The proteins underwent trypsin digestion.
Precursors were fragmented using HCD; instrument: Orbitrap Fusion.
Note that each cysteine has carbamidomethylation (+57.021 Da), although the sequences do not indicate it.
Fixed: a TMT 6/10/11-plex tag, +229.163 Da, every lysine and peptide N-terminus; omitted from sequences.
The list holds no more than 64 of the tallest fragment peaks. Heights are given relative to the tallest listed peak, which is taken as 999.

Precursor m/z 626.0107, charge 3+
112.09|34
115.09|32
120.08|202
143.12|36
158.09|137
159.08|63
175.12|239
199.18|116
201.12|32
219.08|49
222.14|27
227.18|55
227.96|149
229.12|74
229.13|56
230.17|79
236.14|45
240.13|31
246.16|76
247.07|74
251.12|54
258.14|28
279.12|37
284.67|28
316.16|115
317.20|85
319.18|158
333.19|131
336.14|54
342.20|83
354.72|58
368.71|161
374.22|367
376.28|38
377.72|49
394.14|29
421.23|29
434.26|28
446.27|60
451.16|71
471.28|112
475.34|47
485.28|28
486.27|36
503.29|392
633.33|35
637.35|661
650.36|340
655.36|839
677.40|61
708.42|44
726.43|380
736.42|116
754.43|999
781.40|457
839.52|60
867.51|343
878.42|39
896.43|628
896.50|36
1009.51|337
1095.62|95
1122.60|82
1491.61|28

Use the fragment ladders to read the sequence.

The precursor's neutral mass is 1875.010 Da, given m/z 626.0107 and charge 3+.

y fragments, read from the C-terminus, starting with one water and one proton (19.018):
y1 175.12: +156.10 = R
y2 246.16: +71.04 = A
y3 333.19: +87.03 = S
y4 446.27: +113.08 = L/I
y5 503.29: +57.02 = G
y6 650.36: +147.07 = F
y7 781.40: +131.04 = M
y8 896.43: +115.03 = D
y9 1009.51: +113.08 = L/I
y10 1122.60: +113.09 = L/I
Remainder from the last y ion to MH+: 753.42 = a gap of unknown composition

We read the b series from the N-terminus, starting from a proton (1.007):
b1 317.20: +316.19 = S with the terminal +229.16
b2 374.22: +57.02 = G
b3 471.28: +97.06 = P
b5 655.36: +184.08 = a gap consistent with P + S
b6 754.43: +99.07 = V
b7 867.51: +113.08 = L/I
b9 1095.62: +228.11 = a gap consistent with D + L/I, or E + V, or M + P

These singly charged ions give only part of the sequence: SGP(184.08 Da)VLLDMFGLSAR. Any L could be I.

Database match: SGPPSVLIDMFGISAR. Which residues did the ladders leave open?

- PS: calculated 184.085, observed 184.08
The whole peptide comes to 1875.013 Da, against 1875.010 measured.

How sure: confident
Labelled peaks: 754.43 b(6) | 655.36 b(5) | 637.35 b(5)-H2O | 896.43 y(8) | 781.40 y(7) | 503.29 y(5) | 726.43 a(6) | 374.22 b(2) | 867.51 b(7) | 650.36 y(6) | 1009.51 y(9) | 175.12 y(1) | 120.08 imm. F | 158.09 y(1)-NH3 | 333.19 y(3) | 199.18 int(LI-CO) | 736.42 b(6)-H2O | 316.16 y(3)-NH3 | 471.28 b(3) | 1095.62 b(9) | 317.20 b(1) | 342.20 int(LID) | 1122.60 y(10) | 230.17 tag ion | 246.16 y(2) | 229.12 int(ID) | 247.07 int(DM) | 451.16 int(DMFG) | 159.08 int(SA) | 446.27 y(4) | 839.52 a(7) | 229.13 y(2)-NH3 | 227.18 int(LI) | 251.12 int(MF-CO) | 336.14 int(MFG) | 219.08 int(DM-CO) | 878.42 y(8)-H2O | 279.12 int(MF) | 486.27 y(5)-NH3 | 633.33 y(6)-NH3 | 112.09 imm. R-NH3 | 201.12 int(IS) | 240.13 int(GIS-H2O) | 394.14 int(DMF) | 485.28 y(5)-H2O | 258.14 int(GIS)